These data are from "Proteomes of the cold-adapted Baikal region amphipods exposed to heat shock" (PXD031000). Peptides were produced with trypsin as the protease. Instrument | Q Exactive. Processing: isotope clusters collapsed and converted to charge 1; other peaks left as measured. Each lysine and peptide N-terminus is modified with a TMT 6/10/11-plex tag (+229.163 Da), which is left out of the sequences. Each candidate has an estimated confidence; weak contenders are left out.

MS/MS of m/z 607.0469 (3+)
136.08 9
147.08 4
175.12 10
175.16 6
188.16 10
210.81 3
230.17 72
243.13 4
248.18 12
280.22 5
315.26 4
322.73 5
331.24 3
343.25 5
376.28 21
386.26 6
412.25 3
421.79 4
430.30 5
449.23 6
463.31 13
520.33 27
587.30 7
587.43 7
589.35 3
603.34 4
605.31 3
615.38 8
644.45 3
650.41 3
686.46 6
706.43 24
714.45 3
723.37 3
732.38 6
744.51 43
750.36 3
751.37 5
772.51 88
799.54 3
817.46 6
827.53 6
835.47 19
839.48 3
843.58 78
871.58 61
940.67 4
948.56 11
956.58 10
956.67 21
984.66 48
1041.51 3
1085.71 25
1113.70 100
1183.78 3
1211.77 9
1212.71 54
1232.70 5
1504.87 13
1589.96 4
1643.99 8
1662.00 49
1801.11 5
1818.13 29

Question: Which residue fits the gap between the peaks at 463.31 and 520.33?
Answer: gap=57.02; residue=glycine (G); residue mass=57.02

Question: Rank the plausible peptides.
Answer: KGQVLEVSGSK 99%

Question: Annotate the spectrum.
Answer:
230.17,intact tag
243.13,internal-LE
322.73,b2++
376.28,y1
463.31,y2
520.33,y3
587.43,b1
589.35,y4-H2O
644.45,b2
650.41,b8++
706.43,y5
744.51,a3
772.51,b3
817.46,y6-H2O
835.47,y6
843.58,a4
871.58,b4
948.56,y7
956.67,a5
984.66,b5
1085.71,a6
1113.70,b6
1232.70,y10

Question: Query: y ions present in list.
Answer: y1, y2, y3, y5, y6, y7 and y10.

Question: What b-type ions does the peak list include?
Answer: b1, b2, b3, b4, b5, b6 and b8.

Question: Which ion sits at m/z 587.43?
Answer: m/z: 587.43 | Ion: b1 | Description: the first residue (K), charge 1+

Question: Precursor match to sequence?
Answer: That is an error of +0.3 ppm, since the calculated m/z is 607.0467.